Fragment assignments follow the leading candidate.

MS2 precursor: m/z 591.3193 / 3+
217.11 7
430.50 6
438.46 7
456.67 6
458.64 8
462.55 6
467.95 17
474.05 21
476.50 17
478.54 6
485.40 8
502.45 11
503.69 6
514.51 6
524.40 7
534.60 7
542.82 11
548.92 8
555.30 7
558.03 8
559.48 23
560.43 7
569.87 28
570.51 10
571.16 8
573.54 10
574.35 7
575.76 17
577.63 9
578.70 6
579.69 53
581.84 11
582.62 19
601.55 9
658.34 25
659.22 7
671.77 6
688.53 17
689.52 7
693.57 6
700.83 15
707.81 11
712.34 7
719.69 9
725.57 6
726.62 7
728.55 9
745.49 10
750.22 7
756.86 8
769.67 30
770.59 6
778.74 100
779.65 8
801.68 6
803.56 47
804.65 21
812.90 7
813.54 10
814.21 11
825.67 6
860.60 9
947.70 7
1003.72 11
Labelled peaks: 502.45: y4; 601.55: y5 +V; 688.53: y6 +S; 803.56: y7 +D; 1003.72: y9 +SL; 750.22: y13^2; 778.74: y14^2 +G; 217.11: b2 +DT; 700.83: b13^2; 813.54: b15^2 +LI; 555.30: b5-H2O; 476.50: b9-H2O^2; 577.63: b11-H2O^2; 769.67: y14-H2O^2 or b7; 689.52: y6 iso1; 804.65: y7 iso1
Top candidate: DTGNK(+57.02)PVSLDSVELIK (outside chance, 25%); DTGNKPVSLDSVE(+57.02)LIK (outside chance, 20%); (+57.02)-DTGNKPVSLDSVELIK (outside chance, 15%); DTGNKPVSLD(+57.02)SVELIK (outside chance, 5%)
The peaks do not settle the modification site.

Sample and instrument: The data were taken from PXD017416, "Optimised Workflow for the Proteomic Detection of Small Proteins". Taxon: Bacillus subtilis subsp. subtilis str. 168. The sample: strain: 168 trp+; material: cells (intracellular proteins); extract: Lys-C digest; method: LTQ Orbitrap Elite, CID. Fragmentation: CID. The fragment scans are low resolution (about ±0.5 m/z).